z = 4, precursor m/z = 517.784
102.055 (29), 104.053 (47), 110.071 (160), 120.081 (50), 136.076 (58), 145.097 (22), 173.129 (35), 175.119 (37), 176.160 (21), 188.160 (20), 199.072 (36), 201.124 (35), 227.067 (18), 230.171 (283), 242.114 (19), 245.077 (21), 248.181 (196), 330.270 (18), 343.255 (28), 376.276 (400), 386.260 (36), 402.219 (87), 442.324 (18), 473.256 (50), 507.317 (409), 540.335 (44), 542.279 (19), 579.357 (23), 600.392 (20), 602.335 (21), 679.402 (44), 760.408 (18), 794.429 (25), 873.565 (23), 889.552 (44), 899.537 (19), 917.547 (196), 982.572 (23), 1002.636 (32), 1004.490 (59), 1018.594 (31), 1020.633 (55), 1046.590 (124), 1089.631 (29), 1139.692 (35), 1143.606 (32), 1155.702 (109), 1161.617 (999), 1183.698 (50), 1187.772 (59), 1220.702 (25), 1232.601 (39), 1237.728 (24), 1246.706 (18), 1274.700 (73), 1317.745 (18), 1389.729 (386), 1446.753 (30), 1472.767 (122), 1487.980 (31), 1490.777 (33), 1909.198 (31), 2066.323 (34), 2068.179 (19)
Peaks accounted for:
  376.28 y1
  507.32 y2
  679.40 y4
  794.43 y5
  402.22 b2
  473.26 b3
  917.55 b5
  1046.59 b6
  1161.62 b7
  1274.70 b8
  1389.73 b9
  1490.78 b10
  542.28 b4-H2O
  899.54 b5-H2O
  1143.61 b7-H2O
  1472.77 b10-H2O
  889.55 a5
  1018.59 a6
  1246.71 a8
  227.07 ED-H2O internal
  245.08 ED internal
  602.34 K(+229.16)ED internal
  102.06 Imm-E
  104.05 Imm-M
  230.17 whole tag
Interpretation: (+229.16)-GDASK(+229.16)EDIDTAMK(+229.16) (confidence 99%)
Elemental formula: C79[13C]12H153N18[15N]3O30S; Bond coverage: 10 of 12; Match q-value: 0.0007; Protein match: Hydroxyacyl-coenzyme A dehydrogenase, mitochondrial (HADH, Q16836); Position in protein: 237-249; Measured neutral mass: 2067.107 Da; Residues whose order the peaks leave open: G1-D2, S4-K5

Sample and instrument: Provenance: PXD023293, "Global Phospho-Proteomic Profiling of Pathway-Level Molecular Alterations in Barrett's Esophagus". In terms of species, the sample is from Homo sapiens. Sample details: material: esophageal biopsy; multiplexed: Barrett's esophagus, paired adjacent normal and non-Barrett's control biopsies. Digestion protease: trypsin. Source instrument: Q Exactive HF-X. Fragment m/z values are singly charged equivalents where a charge could be assigned, and as recorded otherwise.